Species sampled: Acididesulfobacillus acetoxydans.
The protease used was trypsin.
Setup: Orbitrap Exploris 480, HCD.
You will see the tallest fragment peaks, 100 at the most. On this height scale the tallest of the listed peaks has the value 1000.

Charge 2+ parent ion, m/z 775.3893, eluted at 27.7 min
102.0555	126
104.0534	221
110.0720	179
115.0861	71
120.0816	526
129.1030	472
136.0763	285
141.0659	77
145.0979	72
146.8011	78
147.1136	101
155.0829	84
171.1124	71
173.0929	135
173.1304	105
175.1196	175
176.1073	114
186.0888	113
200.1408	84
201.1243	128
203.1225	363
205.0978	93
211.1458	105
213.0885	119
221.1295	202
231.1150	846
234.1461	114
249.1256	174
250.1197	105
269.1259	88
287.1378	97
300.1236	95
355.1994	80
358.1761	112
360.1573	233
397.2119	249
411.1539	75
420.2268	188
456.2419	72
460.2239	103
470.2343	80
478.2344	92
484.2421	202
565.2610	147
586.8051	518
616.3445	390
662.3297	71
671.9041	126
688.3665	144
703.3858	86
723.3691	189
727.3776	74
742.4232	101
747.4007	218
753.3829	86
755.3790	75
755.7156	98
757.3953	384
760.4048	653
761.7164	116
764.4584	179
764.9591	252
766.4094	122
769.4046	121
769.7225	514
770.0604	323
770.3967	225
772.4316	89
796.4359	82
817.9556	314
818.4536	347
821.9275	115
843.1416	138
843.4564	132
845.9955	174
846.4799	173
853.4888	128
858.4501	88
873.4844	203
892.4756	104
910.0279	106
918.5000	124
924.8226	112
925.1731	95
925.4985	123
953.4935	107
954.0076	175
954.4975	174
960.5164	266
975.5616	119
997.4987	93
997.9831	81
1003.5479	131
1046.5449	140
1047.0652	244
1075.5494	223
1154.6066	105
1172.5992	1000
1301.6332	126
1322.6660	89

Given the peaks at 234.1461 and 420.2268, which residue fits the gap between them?
Difference 186.0807, in line with tryptophan (W) (residue mass 186.0793).

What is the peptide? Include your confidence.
{"FTEPDSLGSPVWSK": "high, 99%"}

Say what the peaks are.
  1172.5992 y11
  231.1150 b2-H2O
  760.4048 y7
  120.0816 imm F
  586.8051 y11++
  129.1030 y1-H2O
  616.3445 y5
  960.5164 y9
  360.1573 b3-H2O
  1075.5494 y10
  873.4844 y8
  221.1295 a2
  420.2268 y3
  249.1256 b2
  1301.6332 y12
  102.0555 imm E
  234.1461 y2
  1154.6066 y11-H2O
  147.1136 y1
  703.3858 y6
  355.1994 internal LGSP

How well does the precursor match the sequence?
Against the calculated m/z of 775.3803, the error is +11.6 ppm.

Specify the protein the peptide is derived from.
Adenylyl-sulfate reductase (DEACI_0464, A0A8S0Y1R2), residues 130 to 143.

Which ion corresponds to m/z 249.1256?
m/z 249.1256 is identified as b2, representing the first 2 residues (FT), charge 1+.

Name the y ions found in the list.
y1, y2, y3, y5, y6, y7, y8, y9, y10, y11 and y12.